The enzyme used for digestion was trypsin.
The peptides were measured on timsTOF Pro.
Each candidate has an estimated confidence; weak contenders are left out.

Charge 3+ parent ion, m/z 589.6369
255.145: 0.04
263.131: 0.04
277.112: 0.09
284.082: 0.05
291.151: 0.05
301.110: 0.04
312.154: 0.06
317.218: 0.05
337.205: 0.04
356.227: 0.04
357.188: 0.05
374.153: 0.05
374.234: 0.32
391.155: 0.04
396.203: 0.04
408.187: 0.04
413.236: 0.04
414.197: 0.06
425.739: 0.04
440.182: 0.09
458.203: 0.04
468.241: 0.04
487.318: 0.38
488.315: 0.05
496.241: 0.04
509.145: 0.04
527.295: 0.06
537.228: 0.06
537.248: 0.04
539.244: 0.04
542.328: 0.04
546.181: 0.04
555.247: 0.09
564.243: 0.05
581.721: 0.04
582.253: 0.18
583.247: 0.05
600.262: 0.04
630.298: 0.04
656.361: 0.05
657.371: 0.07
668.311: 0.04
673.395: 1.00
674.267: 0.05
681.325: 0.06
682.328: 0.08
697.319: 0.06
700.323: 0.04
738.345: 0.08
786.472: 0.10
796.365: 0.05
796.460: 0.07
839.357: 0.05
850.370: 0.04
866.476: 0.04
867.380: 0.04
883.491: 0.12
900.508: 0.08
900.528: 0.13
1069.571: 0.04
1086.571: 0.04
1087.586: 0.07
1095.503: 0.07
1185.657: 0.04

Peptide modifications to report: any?
No, there is none to report.

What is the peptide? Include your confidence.
AAFEYVGENIWLGGIK (firm, 99%)

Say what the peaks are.
317.218 [y3], 337.205 [y6(2+)], 356.227 [y4-H2O], 357.188 [internal WLG], 374.234 [y4], 414.197 [internal GENI], 440.182 [internal FEY], 487.318 [y5], 527.295 [internal NIWL], 539.244 [internal FEYV], 564.243 [b5-H2O], 582.253 [b5], 656.361 [y6-NH3], 673.395 [y6], 681.325 [b6], 738.345 [b7], 786.472 [y7], 867.380 [b8], 883.491 [y8-NH3], 900.528 [y8], 1069.571 [y10-NH3], 1086.571 [y10], 1185.657 [y11]

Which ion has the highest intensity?
m/z 673.395 is assigned as y6, that is, the last 6 residues (WLGGIK), charge 1+.

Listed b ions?
b5, b6, b7 and b8.

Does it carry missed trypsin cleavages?
The peptide contains none.